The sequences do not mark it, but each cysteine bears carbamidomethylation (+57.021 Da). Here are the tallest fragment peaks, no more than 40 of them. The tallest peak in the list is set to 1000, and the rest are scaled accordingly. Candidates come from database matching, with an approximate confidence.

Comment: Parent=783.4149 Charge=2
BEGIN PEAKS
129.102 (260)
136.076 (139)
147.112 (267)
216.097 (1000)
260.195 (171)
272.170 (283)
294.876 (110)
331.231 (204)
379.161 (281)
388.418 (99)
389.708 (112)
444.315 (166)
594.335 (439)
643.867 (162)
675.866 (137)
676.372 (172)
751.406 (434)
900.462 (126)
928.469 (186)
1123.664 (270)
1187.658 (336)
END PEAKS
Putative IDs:
- TNYPEKM(+15.99)LELAIK (0.99)
Modifications: oxidation on M7
Monoisotopic mass: 1564.8171 Da
Error: -1.2 ppm
Intensity explained: 75%
From protein: Large ribosomal subunit protein uL13 (rplM, A0ABM5M3W6)
Measured neutral mass: 1564.815 Da
Order taken from the database: T1-N2, P4-E9
Ion assignments:
y1-H2O	129.102
immonium Y	136.076
y1	147.112
b2	216.097
y2	260.195
y3	331.231
b3	379.161
y4	444.315
y10++	594.335
y11-CH4SO++	643.867
y11++	675.866
y11++ 13C	676.372
y10-CH4SO	1123.664
y10	1187.658

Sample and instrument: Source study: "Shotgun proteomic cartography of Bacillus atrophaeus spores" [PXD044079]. Sample from Bacillus atrophaeus ATCC 9372. Experimental condition: strain: ATCC 9372; material: spores; extract: SDS-PAGE single band, trypsin digest. Protease used: trypsin. These spectra were measured on Q Exactive HF.